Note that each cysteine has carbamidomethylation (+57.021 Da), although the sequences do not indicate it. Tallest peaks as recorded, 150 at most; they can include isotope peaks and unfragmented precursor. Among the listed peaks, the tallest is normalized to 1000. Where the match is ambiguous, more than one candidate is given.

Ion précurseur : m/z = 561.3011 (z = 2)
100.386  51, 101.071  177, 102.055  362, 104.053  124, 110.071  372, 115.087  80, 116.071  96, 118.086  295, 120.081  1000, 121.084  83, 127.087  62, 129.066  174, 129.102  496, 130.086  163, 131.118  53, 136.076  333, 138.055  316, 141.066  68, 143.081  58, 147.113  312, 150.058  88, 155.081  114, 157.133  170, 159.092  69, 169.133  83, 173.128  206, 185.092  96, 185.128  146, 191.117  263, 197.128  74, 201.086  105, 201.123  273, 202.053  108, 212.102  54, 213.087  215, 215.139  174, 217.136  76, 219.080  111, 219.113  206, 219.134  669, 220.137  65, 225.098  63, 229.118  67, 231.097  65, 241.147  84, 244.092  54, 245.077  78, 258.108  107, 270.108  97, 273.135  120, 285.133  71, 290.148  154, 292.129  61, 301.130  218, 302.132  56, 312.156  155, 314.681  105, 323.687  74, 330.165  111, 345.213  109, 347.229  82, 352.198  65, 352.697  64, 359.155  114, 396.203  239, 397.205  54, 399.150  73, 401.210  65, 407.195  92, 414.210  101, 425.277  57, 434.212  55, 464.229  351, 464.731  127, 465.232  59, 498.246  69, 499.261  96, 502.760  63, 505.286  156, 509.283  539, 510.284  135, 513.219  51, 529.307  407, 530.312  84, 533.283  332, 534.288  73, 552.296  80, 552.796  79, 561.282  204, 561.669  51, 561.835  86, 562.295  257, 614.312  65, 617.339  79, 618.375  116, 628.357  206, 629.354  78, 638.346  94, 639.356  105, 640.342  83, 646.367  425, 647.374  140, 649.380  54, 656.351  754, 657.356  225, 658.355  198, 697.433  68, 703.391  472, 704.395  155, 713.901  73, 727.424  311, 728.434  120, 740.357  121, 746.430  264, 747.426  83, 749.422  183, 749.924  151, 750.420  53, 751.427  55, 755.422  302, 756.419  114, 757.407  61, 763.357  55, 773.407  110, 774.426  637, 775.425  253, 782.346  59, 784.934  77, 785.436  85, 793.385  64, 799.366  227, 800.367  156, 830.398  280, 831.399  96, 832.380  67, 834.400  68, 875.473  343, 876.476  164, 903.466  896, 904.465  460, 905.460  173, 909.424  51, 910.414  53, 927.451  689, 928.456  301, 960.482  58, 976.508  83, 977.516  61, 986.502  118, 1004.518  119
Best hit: RYNVLGAETV [secure, 99%]
Modifications: none
Formula: C49H80N14O16
Calculated monoisotopic mass: 1120.5877 Da
Precursor error: -0.0 ppm
Matched intensity: 33%
Protein: Heterogeneous nuclear ribonucleoprotein U-like protein 2 (HNRNPUL2, Q1KMD3)
Location: 480-489
Species: Homo sapiens
Neutral mass: 1120.588 Da
Cleavage: one end was not made by the enzyme
Assigned peaks: 118.086 -> y1; 219.134 -> y2; 434.212 -> b3; 533.283 -> b4; 646.367 -> b5; 323.687 -> b5^2; 703.391 -> b6; 352.198 -> b6^2; 774.426 -> b7; 903.466 -> b8; 1004.518 -> b9; 502.760 -> b9^2; 201.123 -> y2-H2O; 330.165 -> y3-H2O; 628.357 -> b5-H2O; 314.681 -> b5-H2O^2; 757.407 -> b7-NH3; 986.502 -> b9-H2O; 505.286 -> a4; 618.375 -> a5; 746.430 -> a7; 875.473 -> a8; 552.296 -> precursor-H2O^2; 258.108 -> int GAE; 359.155 -> int GAET; 102.055 -> immonium E; 136.076 -> immonium Y; 220.137 -> y2+i; 534.288 -> b4+i; 552.796 -> precursor-H2O^2+i; 629.354 -> b5-H2O+i; 647.374 -> b5+i; 704.395 -> b6+i; 747.426 -> a7+i; 775.425 -> b7+i; 876.476 -> a8+i; 904.465 -> b8+i

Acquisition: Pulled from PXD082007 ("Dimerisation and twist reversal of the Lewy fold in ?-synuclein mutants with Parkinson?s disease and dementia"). The sample derives from Homo sapiens. Sample details: material: brain; extract: sarkosyl-insoluble fraction; method: label-free LC-MS/MS, Q Exactive Plus. enzyme=trypsin. Precursor fragmentation: HCD.